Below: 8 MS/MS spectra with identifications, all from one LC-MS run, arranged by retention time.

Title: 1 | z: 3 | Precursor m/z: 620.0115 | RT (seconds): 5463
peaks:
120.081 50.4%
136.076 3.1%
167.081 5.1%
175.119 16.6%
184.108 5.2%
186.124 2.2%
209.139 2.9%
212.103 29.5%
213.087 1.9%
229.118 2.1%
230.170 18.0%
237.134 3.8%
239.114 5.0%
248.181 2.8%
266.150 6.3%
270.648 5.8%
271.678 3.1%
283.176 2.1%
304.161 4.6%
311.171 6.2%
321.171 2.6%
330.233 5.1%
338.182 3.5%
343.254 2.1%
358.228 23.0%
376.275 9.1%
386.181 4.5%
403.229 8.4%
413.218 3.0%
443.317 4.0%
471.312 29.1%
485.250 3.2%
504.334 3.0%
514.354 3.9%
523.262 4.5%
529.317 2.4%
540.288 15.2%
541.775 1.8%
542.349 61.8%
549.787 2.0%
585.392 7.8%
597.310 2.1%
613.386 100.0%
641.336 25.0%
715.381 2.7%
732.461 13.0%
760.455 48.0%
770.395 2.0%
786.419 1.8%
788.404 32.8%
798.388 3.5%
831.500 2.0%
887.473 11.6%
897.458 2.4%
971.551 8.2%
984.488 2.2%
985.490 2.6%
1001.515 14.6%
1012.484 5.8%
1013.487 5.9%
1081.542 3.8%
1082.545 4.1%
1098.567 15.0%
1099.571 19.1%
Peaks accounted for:
ion	m/z
y1+ +R	175.119
y2+ +E	304.161
y3+ +V	403.229
y4+ +H	540.288
y4++	270.648
y5+ +T	641.336
y5++	321.171
y6+ +F	788.404
y7+ +V	887.473
y8+ +N	1001.515
y9+ +P	1098.567
y9++	549.787
b1+ +(tmt)-Q	358.228
b2+ +L	471.312
b3+ +A	542.349
b4+ +A	613.386
b5+ +F	760.455
b7+ +PN	971.551
y4-NH3+	523.262
y6-H2O+	770.395
y8-NH3+	984.488
y9-NH3+	1081.542
a1+	330.233
a2+	443.317
a3+	514.354
a4+	585.392
a5+	732.461
internal PN-CO	184.108
internal HV-CO	209.139
internal PN	212.103
internal VE	229.118
internal HV	237.134
internal TH	239.114
internal PNV	311.171
internal THV	338.182
internal FTH	386.181
internal VFTH	485.250
imm. F	120.081
whole tag	230.170
y8-NH3+ isotope	985.490
y9-NH3+ isotope	1082.545
y9+ isotope	1099.571
Plausible peptides:
1. (tmt)-QLAAFPNVFTHVER | 0.99

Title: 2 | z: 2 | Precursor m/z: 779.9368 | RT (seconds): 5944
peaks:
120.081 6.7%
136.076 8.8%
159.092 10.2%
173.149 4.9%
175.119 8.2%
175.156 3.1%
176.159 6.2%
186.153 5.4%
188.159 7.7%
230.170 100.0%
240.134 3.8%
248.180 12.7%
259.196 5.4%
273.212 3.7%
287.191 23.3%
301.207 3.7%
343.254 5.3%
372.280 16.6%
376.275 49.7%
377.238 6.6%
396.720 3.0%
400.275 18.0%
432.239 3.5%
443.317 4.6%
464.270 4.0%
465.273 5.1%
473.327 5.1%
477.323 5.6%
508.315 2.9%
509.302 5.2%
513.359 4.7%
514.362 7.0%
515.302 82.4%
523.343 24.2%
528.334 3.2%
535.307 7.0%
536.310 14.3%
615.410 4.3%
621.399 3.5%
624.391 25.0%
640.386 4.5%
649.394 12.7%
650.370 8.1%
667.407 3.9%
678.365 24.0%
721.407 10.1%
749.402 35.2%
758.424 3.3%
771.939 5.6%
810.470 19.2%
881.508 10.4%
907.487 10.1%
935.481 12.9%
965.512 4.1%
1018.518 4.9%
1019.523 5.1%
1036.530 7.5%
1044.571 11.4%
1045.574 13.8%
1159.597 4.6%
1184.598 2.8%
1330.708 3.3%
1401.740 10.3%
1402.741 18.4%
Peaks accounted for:
ion	m/z
y1+ +K(tmt)	376.275
y2+ +F	523.343
y3+ +T	624.391
y4+ +W	810.470
y5+ +A	881.508
y6+ +Y	1044.571
y7+ +D	1159.597
b1+ +(tmt)-G	287.191
b2+ +L	400.275
b3+ +D	515.302
b4+ +Y	678.365
b5+ +A	749.402
b6+ +W	935.481
b7+ +T	1036.530
b7-H2O+	1018.518
a1+	259.196
a2+	372.280
a4+	650.370
a5+	721.407
a6+	907.487
imm. F	120.081
imm. Y	136.076
imm. W	159.092
whole tag	230.170
b7-H2O+ isotope	1019.523
y6+ isotope	1045.574
Plausible peptides:
1. (tmt)-GLDYAWTFK(tmt) | 0.99

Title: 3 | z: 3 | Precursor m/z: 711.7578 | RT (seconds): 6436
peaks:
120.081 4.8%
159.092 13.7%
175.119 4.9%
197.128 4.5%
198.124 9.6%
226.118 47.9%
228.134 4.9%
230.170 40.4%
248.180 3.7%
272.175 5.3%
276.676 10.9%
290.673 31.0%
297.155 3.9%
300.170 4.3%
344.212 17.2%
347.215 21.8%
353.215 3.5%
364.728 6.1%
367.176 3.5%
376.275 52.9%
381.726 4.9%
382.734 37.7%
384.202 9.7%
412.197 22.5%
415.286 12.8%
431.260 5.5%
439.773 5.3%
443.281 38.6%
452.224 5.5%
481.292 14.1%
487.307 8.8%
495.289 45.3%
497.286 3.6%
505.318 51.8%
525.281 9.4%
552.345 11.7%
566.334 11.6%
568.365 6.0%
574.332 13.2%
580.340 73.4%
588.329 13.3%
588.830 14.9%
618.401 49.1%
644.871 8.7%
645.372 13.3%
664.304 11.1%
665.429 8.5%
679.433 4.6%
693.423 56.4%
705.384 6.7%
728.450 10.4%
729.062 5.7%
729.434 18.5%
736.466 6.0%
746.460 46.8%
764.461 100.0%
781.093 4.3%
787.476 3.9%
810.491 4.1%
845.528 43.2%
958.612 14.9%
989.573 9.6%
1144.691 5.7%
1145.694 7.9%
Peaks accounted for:
ion	m/z
y1+ +K(tmt)	376.275
y2+ +E	505.318
y3+ +L	618.401
y4+ +Q	746.460
y5+ +V	845.528
y6+ +L	958.612
y7+ +W	1144.691
b1+ +(tmt)-N	344.212
b2+ +V	443.281
b3+ +H	580.340
b3++	290.673
b4+ +L	693.423
b4++	347.215
b5+ +A	764.461
b5++	382.734
b6++ +P	431.260
b7+ +Q	989.573
b7++	495.289
b8++ +W	588.329
b9++ +L	644.871
y2-H2O+	487.307
y4-H2O+	728.450
y4-NH3+	729.434
y4-H2O++	364.728
a2+	415.286
a3+	552.345
a4+	665.429
a5+	736.466
internal PQ-CO	198.124
internal PQ	226.118
internal VQ	228.134
internal WL-CO	272.175
internal APQ	297.155
internal WL	300.170
internal PQW	412.197
internal PQWL	525.281
imm. W	159.092
whole tag	230.170
b8++ isotope	588.830
b9++ isotope	645.372
y7+ isotope	1145.694
Plausible peptides:
1. (tmt)-NVHLAPQWLVQLEK(tmt) | 0.99

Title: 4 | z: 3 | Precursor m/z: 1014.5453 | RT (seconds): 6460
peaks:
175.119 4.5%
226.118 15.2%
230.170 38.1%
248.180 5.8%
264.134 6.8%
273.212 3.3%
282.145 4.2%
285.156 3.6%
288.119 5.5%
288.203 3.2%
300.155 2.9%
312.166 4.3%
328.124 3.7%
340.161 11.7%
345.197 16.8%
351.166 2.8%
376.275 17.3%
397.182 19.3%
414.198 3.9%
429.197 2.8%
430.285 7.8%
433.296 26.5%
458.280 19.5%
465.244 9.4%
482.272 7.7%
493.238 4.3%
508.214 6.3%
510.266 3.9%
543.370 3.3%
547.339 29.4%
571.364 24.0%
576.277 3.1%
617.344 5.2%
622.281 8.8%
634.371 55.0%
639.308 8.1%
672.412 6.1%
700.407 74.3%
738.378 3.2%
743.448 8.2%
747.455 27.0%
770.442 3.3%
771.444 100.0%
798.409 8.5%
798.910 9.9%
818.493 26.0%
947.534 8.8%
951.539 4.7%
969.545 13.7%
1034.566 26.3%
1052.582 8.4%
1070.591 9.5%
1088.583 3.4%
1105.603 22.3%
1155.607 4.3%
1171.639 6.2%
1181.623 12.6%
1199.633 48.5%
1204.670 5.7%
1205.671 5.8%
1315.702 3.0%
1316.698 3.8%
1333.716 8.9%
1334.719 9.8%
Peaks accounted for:
ion	m/z
y1+ +K(tmt)	376.275
y2+ +G	433.296
y3+ +N	547.339
y4+ +S	634.371
y5+ +L	747.455
y6+ +A	818.493
y7+ +E	947.534
y8+ +S	1034.566
y9+ +A	1105.603
y10+ +V	1204.670
y11+ +E	1333.716
b1+ +(tmt)-D	345.197
b2+ +I	458.280
b3+ +L	571.364
b4+ +E	700.407
b5+ +A	771.444
b7+ +PT	969.545
b8+ +T	1070.591
b9+ +E	1199.633
y4-NH3+	617.344
y9-NH3+	1088.583
y11-H2O+	1315.702
y11-NH3+	1316.698
b7-H2O+	951.539
b8-H2O+	1052.582
b9-H2O+	1181.623
a2+	430.285
a3+	543.370
a4+	672.412
a5+	743.448
a9+	1171.639
internal PQ	226.118
internal PTT-H2O	282.145
internal NGI	285.156
internal ASE	288.119
internal PTT	300.155
internal PQN	340.161
internal PQNG	397.182
internal NGIE	414.198
internal PTTE	429.197
internal PQNGI	510.266
internal PQNGIE	639.308
whole tag	230.170
y10+ isotope	1205.671
y11+ isotope	1334.719
Plausible peptides:
1. (tmt)-DILEAPTTEPQNGIEVASEALSNGK(tmt) | 0.90

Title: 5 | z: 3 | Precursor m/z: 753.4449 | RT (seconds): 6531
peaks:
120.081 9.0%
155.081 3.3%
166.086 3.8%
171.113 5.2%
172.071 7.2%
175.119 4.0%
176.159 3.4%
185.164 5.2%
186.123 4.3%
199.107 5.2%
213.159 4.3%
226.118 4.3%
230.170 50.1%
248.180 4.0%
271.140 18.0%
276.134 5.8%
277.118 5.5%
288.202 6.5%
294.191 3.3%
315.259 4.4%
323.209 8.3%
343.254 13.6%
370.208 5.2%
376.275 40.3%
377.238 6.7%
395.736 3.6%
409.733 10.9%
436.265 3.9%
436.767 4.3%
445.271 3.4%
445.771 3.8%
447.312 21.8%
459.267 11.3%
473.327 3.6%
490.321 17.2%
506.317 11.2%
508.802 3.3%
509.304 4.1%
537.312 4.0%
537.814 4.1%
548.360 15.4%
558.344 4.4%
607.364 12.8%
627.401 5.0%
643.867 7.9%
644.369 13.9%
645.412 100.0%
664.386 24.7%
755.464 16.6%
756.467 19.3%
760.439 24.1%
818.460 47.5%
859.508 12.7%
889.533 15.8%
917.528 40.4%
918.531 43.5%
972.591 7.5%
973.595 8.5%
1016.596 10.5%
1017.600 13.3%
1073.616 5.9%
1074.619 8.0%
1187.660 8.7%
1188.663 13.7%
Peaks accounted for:
ion	m/z
y1+ +K(tmt)	376.275
y2+ +A	447.312
y3+ +T	548.360
y4+ +P	645.412
y4++	323.209
y5+ +D	760.439
y6+ +V	859.508
y7+ +L	972.591
b1+ +(tmt)-L	343.254
b2+ +Y	506.317
b3+ +T	607.364
b4+ +G	664.386
b6+ +PG	818.460
b7+ +V	917.528
b8+ +V	1016.596
b9+ +G	1073.616
b10+ +N	1187.660
y4-H2O+	627.401
a1+	315.259
a7+	889.533
internal GP	155.081
internal PT-CO	171.113
internal GN	172.071
internal VL-CO	185.164
internal PT	199.107
internal VL	213.159
internal VGN	271.140
internal VVGN	370.208
whole tag	230.170
b7+ isotope	918.531
y7+ isotope	973.595
b8+ isotope	1017.600
Plausible peptides:
1. (tmt)-LYTGPGVVGNVLVDPTAK(tmt) | 0.99

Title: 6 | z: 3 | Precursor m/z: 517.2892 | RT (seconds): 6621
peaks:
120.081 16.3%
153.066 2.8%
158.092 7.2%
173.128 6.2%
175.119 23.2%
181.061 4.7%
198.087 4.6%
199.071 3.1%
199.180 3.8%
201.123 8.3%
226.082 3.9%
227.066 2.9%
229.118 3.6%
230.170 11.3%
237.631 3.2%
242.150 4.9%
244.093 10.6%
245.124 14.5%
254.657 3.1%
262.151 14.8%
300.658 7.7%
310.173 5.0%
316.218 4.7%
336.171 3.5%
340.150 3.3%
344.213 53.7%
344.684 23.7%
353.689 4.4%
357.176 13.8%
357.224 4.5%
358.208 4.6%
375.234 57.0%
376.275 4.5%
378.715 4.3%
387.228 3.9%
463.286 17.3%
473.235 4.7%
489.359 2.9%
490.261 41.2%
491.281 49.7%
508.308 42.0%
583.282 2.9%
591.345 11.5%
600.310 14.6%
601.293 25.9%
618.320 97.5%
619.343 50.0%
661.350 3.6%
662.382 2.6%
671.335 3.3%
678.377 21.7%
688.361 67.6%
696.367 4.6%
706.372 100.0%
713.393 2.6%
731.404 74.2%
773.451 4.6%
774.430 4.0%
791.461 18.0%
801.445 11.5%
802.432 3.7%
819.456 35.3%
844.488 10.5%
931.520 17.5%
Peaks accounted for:
ion	m/z
y1+ +R	175.119
y2+ +S	262.151
y3+ +L	375.234
y4+ +D	490.261
y5+ +Q	618.320
y6+ +I	731.404
y7+ +L	844.488
y8+ +S	931.520
b1+ +(tmt)-N	344.213
b2+ +F	491.281
b3+ +Q	619.343
b4+ +S	706.372
b5+ +L	819.456
y1-NH3+	158.092
y2-NH3+	245.124
y3-H2O+	357.224
y3-NH3+	358.208
y4-NH3+	473.235
y5-H2O+	600.310
y5-NH3+	601.293
y5-H2O++	300.658
y6-H2O+	713.393
b4-H2O+	688.361
b5-H2O+	801.445
b5-NH3+	802.432
a1+	316.218
a2+	463.286
a3+	591.345
a4+	678.377
a5+	791.461
internal SL-CO	173.128
internal SL	201.123
internal DL	229.118
internal IQ	242.150
internal QD	244.093
internal IQD	357.176
imm. F	120.081
whole tag	230.170
Plausible peptides:
1. (tmt)-NFQSLIQDLSR | 0.99

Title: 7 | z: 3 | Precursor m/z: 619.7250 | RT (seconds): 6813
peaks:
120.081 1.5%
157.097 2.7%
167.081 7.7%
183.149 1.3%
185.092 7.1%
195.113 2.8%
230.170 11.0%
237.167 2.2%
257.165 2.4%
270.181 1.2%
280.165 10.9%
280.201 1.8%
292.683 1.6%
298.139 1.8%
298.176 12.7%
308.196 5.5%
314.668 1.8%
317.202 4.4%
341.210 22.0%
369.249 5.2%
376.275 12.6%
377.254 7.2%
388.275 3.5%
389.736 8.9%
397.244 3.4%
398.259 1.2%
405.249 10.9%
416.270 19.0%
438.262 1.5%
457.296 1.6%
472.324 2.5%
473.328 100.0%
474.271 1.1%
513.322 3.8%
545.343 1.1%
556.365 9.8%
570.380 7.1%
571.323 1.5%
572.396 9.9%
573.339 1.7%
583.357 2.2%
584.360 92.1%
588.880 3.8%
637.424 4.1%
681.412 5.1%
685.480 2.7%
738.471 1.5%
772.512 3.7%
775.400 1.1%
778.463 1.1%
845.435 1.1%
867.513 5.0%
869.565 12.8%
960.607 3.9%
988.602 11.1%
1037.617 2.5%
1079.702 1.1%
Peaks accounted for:
ion	m/z
y1+ +K(tmt)	376.275
y2+ +P	473.328
y2++	237.167
y3+ +V	572.396
y4+ +L	685.480
y5+ +S	772.512
y6+ +P	869.565
y8+ +PL	1079.702
y9++ +P	588.880
b1+ +(tmt)-S	317.202
b2+ +V	416.270
b3+ +P	513.322
b4+ +A	584.360
b5+ +P	681.412
b6+ +P	778.463
b8+ +PL	988.602
b2-H2O+	398.259
a2+	388.275
a4+	556.365
a8+	960.607
internal PS-CO	157.097
internal PS-H2O	167.081
internal PS	185.092
internal PP	195.113
internal LPS-H2O	280.165
internal LPS	298.176
internal PPL	308.196
internal PSLV	397.244
internal PPPL	405.249
internal PAPPPL	573.339
whole tag	230.170
Plausible peptides:
1. (tmt)-SVPAPPPLPSLVPK(tmt) | 0.99

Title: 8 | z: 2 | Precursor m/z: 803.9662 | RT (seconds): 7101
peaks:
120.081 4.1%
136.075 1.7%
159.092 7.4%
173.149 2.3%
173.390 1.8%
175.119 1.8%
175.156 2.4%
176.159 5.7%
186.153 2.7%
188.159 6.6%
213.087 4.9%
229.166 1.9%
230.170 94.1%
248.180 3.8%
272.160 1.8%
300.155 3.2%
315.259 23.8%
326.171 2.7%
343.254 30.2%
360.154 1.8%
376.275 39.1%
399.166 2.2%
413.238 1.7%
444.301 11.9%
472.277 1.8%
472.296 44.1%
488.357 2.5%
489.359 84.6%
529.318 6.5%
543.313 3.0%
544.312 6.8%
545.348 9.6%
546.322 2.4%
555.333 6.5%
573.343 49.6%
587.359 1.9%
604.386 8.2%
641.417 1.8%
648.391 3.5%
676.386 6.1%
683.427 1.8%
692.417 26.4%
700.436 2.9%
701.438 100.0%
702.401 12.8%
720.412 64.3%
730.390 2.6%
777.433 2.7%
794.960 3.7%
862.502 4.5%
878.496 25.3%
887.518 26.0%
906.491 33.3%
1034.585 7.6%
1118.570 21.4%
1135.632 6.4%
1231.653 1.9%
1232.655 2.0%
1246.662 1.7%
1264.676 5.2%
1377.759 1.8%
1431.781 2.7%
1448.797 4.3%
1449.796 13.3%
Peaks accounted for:
ion	m/z
y1+ +K(tmt)	376.275
y2+ +L	489.359
y3+ +D	604.386
y4+ +P	701.438
y5+ +W	887.518
y6+ +F	1034.585
y7+ +T	1135.632
y8+ +E	1264.676
b1+ +(tmt)-L	343.254
b2+ +E	472.296
b3+ +T	573.343
b4+ +F	720.412
b5+ +W	906.491
b7+ +PD	1118.570
b8+ +L	1231.653
y3-NH3+	587.359
y4-H2O+	683.427
y8-H2O+	1246.662
b3-H2O+	555.333
b4-H2O+	702.401
a1+	315.259
a2+	444.301
a3+	545.348
a4+	692.417
a5+	878.496
precursor-H2O++	794.960
internal PD	213.087
internal PDL	326.171
internal WPD	399.166
imm. F	120.081
imm. W	159.092
whole tag	230.170
b8+ isotope	1232.655
Plausible peptides:
1. (tmt)-LETFWPDLK(tmt) | 0.99

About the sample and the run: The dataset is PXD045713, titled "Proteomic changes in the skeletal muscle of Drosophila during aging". The sample under study is from Drosophila melanogaster. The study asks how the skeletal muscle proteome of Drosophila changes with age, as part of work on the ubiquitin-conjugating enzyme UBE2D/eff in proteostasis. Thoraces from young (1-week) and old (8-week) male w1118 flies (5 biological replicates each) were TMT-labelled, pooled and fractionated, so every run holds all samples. Conditions of this sample: run type: fraction series; strain: w1118; material: thorax (skeletal muscle), male; mixed conditions: age 1 week and 8 weeks; fraction: 7. The digestion used trypsin. Acquisition: HCD on Orbitrap Fusion.